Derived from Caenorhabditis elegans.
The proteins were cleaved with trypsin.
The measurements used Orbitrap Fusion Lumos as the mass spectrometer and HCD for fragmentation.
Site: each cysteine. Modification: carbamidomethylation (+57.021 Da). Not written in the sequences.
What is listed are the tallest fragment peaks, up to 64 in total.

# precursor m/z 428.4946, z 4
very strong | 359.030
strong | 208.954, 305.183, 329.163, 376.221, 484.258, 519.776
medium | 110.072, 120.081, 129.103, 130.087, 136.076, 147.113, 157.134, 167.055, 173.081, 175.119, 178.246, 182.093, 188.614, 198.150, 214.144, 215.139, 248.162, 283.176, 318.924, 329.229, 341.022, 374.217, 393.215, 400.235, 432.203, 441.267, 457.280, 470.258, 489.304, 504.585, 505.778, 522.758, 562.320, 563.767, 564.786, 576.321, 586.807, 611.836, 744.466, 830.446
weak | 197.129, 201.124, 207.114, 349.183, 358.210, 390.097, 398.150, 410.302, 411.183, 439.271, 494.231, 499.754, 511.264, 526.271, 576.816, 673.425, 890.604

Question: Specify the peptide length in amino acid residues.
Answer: Number of residues: 16.

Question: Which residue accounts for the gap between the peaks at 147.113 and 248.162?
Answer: Observed difference: 101.049. Matching residue: threonine (T). Residue mass: 101.048.

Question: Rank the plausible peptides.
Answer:
* KIQSLMEHALAIAGTK - confident

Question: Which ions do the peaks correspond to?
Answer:
110.072 Imm-H
129.103 y1-H2O
130.087 y1-NH3
147.113 y1
188.614 y4++
248.162 y2
305.183 y3
358.210 y4-H2O
376.221 y4
398.150 int(MEH)
439.271 b4-H2O
441.267 y9++
457.280 b4
484.258 b8++
489.304 y5
511.264 b9-NH3++
519.776 b9++
576.321 b10++
611.836 b11++
673.425 y7
744.466 y8
830.446 b7